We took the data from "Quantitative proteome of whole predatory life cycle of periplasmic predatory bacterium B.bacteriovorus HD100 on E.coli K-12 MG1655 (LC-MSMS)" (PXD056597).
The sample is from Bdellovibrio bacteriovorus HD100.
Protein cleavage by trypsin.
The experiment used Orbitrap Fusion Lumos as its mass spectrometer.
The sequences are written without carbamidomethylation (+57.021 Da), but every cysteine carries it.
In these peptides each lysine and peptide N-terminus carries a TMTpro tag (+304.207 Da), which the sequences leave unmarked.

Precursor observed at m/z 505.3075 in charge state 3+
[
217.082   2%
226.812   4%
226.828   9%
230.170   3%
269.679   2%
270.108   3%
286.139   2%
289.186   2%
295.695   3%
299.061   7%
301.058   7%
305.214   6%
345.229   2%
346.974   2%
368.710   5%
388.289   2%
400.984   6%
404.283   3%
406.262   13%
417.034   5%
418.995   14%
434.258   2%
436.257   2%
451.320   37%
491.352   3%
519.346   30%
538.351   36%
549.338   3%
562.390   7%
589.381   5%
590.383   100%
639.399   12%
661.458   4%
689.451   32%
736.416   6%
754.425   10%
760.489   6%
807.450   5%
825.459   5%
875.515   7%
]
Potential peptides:
1) TLAVADTSK (99%)
Formula: C54[13C]14H118N12[15N]4O21; Calculated mass: 1512.9009 Da; Error: -0.1 ppm; Bond coverage: 8 of 8; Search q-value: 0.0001; Protein match: RNA polymerase sigma factor (rp32, Q6MI57); Protein positions: 87-95; Protein's organism: Bdellovibrio bacteriovorus
Fragment assignments:
mz,ion
451.32,y1
538.35,y2
269.68,y2 2+
639.40,y3
754.43,y4
825.46,y5
406.26,b1
519.35,b2
590.38,b3
689.45,b4
760.49,b5
875.52,b6
736.42,y4-H2O
368.71,y4-H2O 2+
807.45,y5-H2O
491.35,a2
562.39,a3
661.46,a4
217.08,DT internal
286.14,VAD internal
305.21,cleaved tag